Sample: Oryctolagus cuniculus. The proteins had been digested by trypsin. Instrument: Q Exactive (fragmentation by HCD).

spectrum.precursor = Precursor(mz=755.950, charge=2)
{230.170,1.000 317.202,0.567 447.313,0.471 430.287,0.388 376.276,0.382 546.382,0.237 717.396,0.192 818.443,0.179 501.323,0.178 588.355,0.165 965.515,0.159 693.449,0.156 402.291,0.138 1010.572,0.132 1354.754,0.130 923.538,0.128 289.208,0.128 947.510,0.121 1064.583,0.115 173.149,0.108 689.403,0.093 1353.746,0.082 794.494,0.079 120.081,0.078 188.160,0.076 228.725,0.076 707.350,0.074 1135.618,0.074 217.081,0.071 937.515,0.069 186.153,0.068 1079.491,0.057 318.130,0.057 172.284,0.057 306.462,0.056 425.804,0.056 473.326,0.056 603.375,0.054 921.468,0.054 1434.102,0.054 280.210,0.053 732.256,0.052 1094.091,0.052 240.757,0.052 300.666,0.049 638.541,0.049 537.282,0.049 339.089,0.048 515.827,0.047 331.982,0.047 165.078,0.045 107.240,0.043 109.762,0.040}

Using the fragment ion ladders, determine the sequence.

A precursor at m/z 755.950 with charge 2+ means a neutral mass of 1509.885 Da.

The y-ion series, read from the C-terminus, with a start of 19.018 (water plus a proton):
y1 376.276: +357.258 = K(+229.16)
y2 447.313: +71.037 = A
y3 546.382: +99.069 = V
y4 693.449: +147.067 = F
y5 794.494: +101.045 = T
y6 923.538: +129.044 = E
y7 1010.572: +87.034 = S
Last y ion to whole peptide (MH+): 500.32 = a gap that this step does not resolve

b series, reading in from the N-terminus, initial value a proton (1.007):
b1 317.202: +316.195 = S with the terminal +229.16
b2 430.287: +113.085 = L/I
b3 501.323: +71.036 = A
b4 588.355: +87.032 = S
b5 717.396: +129.041 = E
b6 818.443: +101.047 = T
b7 965.515: +147.072 = F
b8 1064.583: +99.068 = V
b9 1135.618: +71.035 = A
Spacing between the final b ion and MH+ minus water: 357.26 = K(+229.16)

The peptide that matches is (+229.16)-SLASETFVAK(+229.16), with a calculated mass of 1509.881 Da. Caveat: nothing in these steps tells L from I.

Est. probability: 99%
Ion assignments: 376.276 y1; 447.313 y2; 546.382 y3; 693.449 y4; 794.494 y5; 923.538 y6; 1010.572 y7; 317.202 b1; 430.287 b2; 501.323 b3; 588.355 b4; 717.396 b5; 818.443 b6; 965.515 b7; 1064.583 b8; 1135.618 b9; 947.510 b7-H2O; 289.208 a1; 402.291 a2; 473.326 a3; 689.403 a5; 937.515 a7; 217.081 int(SE); 318.130 int(SET); 120.081 imm F; 230.170 intact tag